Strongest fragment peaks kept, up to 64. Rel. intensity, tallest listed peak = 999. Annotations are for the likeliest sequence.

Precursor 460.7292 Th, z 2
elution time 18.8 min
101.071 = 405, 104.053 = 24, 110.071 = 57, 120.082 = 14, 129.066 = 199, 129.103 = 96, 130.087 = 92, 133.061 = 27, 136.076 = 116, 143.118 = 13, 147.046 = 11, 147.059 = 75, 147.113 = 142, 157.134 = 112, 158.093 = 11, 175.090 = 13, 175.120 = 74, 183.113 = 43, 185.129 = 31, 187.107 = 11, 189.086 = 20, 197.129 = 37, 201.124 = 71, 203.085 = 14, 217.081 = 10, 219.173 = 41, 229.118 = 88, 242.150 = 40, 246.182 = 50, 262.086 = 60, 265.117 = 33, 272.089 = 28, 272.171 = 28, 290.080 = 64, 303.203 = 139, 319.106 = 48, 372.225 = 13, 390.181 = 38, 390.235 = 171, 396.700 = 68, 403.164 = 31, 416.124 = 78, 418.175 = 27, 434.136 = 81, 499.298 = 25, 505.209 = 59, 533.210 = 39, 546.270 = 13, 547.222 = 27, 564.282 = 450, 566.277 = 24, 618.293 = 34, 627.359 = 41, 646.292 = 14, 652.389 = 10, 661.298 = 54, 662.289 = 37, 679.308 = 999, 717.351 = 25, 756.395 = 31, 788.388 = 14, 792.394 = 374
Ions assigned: 147.11 -> y1, 246.18 -> y2, 303.20 -> y3, 390.24 -> y4, 564.28 -> y5, 679.31 -> y6, 792.39 -> y7, 396.70 -> y7++, 129.07 -> b2, 242.15 -> b3, 129.10 -> y1-H2O, 130.09 -> y1-NH3, 372.23 -> y4-H2O, 187.11 -> y4-NH3++, 546.27 -> y5-H2O, 661.30 -> y6-H2O, 662.29 -> y6-NH3, 101.07 -> a2, 157.13 -> int AL-CO, 185.13 -> int AL, 201.12 -> int LD-CO, 229.12 -> int LD, 262.09 -> int C(+71.04)S, 290.08 -> int DC(+71.04), 319.11 -> int C(+71.04)SG, 403.16 -> int LDC(+71.04), 418.18 -> int C(+71.04)SGV, 434.14 -> int DC(+71.04)SG
Candidate sequences:
1. GALDC(+71.04)SGVK: secure
PTMs: propionamide on C5 | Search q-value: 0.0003 | Measured neutral mass: 919.444 Da | Order not shown by the fragments: G1-A2

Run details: For digestion, trypsin was used. The measurements were made on Q Exactive.